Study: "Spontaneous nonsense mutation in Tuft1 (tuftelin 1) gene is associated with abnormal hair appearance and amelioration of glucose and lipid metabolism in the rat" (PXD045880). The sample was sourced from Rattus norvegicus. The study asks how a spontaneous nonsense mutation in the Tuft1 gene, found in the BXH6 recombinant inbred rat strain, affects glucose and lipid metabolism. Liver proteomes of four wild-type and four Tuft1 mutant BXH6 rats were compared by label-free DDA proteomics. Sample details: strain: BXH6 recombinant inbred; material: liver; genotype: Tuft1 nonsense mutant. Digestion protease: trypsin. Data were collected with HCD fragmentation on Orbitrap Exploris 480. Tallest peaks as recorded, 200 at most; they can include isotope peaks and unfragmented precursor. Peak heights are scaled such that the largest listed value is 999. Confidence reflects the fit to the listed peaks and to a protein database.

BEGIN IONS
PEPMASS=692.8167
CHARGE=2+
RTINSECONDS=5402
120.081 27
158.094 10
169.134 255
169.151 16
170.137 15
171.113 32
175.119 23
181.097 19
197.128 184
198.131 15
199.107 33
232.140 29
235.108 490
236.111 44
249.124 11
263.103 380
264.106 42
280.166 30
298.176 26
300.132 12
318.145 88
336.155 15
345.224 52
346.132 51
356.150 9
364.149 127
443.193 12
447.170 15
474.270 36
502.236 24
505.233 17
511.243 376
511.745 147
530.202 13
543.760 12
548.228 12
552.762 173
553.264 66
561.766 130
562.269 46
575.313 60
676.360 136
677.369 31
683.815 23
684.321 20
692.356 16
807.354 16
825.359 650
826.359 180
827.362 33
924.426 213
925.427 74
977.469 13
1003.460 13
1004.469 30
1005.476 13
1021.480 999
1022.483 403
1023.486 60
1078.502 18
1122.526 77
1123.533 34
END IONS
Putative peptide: DFTPVC[+45.9877]TTELGR [firm, 99%]
Formula: C58H93N15O20S2
Theoretical neutral mass: 1383.6163 Da
Precursor error: +1.9 ppm
Matched intensity: 95%
Backbone bonds with an ion: 10 of 11
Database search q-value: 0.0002
Protein match: Peroxiredoxin-6 (Prdx6, O35244)
Species: Rattus norvegicus
Precursor neutral mass: 1383.619 Da
Fragment matches: y1 = 175.12; y2 = 232.14; y3 = 345.22; y4 = 474.27; y5 = 575.31; y6 = 676.36; y7 = 825.36; y8 = 924.43; y9 = 1021.48; y9^2+ = 511.24; y10 = 1122.53; y10^2+ = 561.77; b2 = 263.10; b3 = 364.15; y1-17 = 158.09; y7-18 = 807.35; y9-18 = 1003.46; y9-18^2+ = 502.24; y10-18^2+ = 552.76; b4-18 = 443.19; a2 = 235.11; a3 = 336.16; precursor-18^2+ = 683.82; int PV-28 = 169.13; int LG = 171.11; int TP-18 = 181.10; int PV = 197.13; int TP = 199.11; int FT = 249.12; int TPV-18 = 280.17; int TPV = 298.18; int TPVC[+45.9877] = 447.17; F immonium = 120.08; int PV-28 isotope = 170.14; int PV isotope = 198.13; a2 isotope = 236.11; b2 isotope = 264.11; y9^2+ isotope = 511.75; y10-18^2+ isotope = 553.26; y10^2+ isotope = 562.27; y6 isotope = 677.37; precursor-18^2+ isotope = 684.32; y7 isotope = 826.36; y7 2nd isotope = 827.36; y8 isotope = 925.43; y9 isotope = 1022.48; y9 2nd isotope = 1023.49; y10 isotope = 1123.53